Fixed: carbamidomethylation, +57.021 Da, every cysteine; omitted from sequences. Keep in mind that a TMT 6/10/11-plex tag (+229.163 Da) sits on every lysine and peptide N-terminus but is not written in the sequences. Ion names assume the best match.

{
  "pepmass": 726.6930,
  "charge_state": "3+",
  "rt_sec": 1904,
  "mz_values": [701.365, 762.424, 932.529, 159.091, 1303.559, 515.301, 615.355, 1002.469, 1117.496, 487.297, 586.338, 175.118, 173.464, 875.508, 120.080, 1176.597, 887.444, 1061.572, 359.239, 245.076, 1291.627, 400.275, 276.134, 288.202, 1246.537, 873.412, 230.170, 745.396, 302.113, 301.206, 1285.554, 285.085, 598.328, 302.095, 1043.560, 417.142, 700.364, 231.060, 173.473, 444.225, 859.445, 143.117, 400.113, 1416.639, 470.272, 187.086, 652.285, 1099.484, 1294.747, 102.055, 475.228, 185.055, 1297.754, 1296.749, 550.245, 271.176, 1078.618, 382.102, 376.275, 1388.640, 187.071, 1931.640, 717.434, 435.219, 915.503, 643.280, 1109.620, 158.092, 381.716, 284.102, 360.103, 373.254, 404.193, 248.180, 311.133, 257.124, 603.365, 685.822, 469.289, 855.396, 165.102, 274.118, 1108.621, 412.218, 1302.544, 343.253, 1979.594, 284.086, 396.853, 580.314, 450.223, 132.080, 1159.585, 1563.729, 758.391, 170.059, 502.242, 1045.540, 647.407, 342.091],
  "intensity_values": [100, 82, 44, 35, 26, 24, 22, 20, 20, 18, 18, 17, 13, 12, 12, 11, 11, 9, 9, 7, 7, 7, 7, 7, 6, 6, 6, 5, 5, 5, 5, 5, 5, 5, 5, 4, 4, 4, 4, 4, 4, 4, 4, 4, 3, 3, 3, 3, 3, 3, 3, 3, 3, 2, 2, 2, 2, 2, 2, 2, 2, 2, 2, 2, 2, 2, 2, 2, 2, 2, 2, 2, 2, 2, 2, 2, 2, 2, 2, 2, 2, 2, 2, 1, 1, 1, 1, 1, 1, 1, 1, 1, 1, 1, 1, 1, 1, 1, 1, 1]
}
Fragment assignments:
175.118 → y1
288.202 → y2
359.239 → y3
487.297 → y4
615.355 → y5
762.424 → y6
381.716 → y6++
875.508 → y7
932.529 → y8
1061.572 → y9
1176.597 → y10
1291.627 → y11
301.206 → b1
400.275 → b2
515.301 → b3
586.338 → b4
701.365 → b5
887.444 → b6
1002.469 → b7
1117.496 → b8
1246.537 → b9
1303.559 → b10
1416.639 → b11
158.092 → y1-NH3
271.176 → y2-NH3
469.289 → y4-H2O
470.272 → y4-NH3
598.328 → y5-NH3
745.396 → y6-NH3
915.503 → y8-NH3
1043.560 → y9-H2O
1099.484 → b8-H2O
1285.554 → b10-H2O
859.445 → a6
1388.640 → a11
187.071 → int DA
231.060 → int DD
245.076 → int DE
257.124 → int QQ
274.118 → int DW-CO
276.134 → int FQ
302.095 → int DAD
302.113 → int DW
342.091 → int DDE-H2O
360.103 → int DDE
404.193 → int FQQ
417.142 → int DWD
475.228 → int FQQA
102.055 → immonium E
120.080 → immonium F
159.091 → immonium W
230.170 → cleaved tag
ID: AVDADWDDEGIFQQALR [firm]
Share of listed intensity explained: 84%
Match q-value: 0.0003
Protein match: t-SNARE coiled-coil homology domain-containing protein (CTHT_0062890, G0SE89)
Position in protein: 219-235
Species: Chaetomium thermophilum
Precursor neutral mass: 2177.057 Da

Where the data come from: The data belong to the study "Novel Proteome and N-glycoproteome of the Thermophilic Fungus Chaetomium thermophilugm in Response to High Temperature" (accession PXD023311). Derived from Thermochaetoides thermophila. Experimental condition: strain: CGMCC 3.17990; material: mycelium; medium: CCM medium; time: 3 days growth; temperature: 30, 50 and 55 °C mixed in one TMT set; fraction: 6. The digest was prepared with trypsin. Data were collected with HCD fragmentation on Q Exactive Plus.